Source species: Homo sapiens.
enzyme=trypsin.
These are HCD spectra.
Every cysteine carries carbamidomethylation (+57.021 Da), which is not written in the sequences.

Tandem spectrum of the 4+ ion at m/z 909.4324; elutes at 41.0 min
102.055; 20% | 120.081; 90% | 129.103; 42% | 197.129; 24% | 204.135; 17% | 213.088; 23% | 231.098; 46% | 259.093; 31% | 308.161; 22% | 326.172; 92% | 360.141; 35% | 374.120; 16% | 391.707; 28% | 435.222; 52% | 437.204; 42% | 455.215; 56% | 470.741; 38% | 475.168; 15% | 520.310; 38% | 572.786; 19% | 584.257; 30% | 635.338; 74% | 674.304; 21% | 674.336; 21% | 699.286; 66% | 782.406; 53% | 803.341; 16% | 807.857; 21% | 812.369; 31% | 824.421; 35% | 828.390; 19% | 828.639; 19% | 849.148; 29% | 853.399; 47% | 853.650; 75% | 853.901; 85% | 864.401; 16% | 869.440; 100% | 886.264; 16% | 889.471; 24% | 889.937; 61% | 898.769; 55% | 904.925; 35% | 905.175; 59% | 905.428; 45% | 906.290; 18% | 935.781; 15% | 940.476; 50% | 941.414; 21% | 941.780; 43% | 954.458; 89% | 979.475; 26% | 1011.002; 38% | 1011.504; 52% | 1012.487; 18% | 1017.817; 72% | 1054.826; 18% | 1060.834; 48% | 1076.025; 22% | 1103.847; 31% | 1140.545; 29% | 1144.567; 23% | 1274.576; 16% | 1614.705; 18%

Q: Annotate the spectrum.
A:
y(2) +GK	204.14
y(5) +STK	520.31
y(6) +D	635.34
y(7) +F	782.41
y(7)++	391.71
y(8) +S	869.44
y(8)++	435.22
y(9) +A	940.48
y(9)++	470.74
y(11) +GF	1144.57
y(11)++	572.79
y(15)++	824.42
y(16)++ +M	889.94
y(17)++ +E	954.46
y(18)++ +I	1011.00
y(18)+++	674.34
y(24)+++	898.77
y(25)+++ +E	941.78
y(26)+++ +L	979.48
y(27)+++ +D	1017.82
y(28)+++ +E	1060.83
y(29)+++ +E	1103.85
y(30)++++ +T	853.40
b(3) +(-17.03)-QIT	326.17
b(4) +E	455.22
b(5) +E	584.26
b(6) +D	699.29
b(7) +L	812.37
b(8) +E	941.41
b(14)	1614.71
b(14)++	807.86
b(15)++ +I	864.40
b(22)++	1274.58
y(1)-H2O	129.10
b(3)-H2O	308.16
b(4)-H2O	437.20
a(2)	197.13
prec-H2O++++	904.93
prec-NH3++++	905.18
internal TE-H2O	213.09
internal TE	231.10
internal EE	259.09
internal TEE	360.14
internal EED	374.12
internal TEED	475.17
Imm-E	102.06
Imm-F	120.08
y(30)++++ M+1	853.65
y(30)++++ M+2	853.90
prec-NH3++++ M+1	905.43
y(18)++ M+1	1011.50

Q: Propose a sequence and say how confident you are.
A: (-17.03)-QITEEDLEGKTEEEIEMMKLMGFASFDSTKGK
Certainty: 99%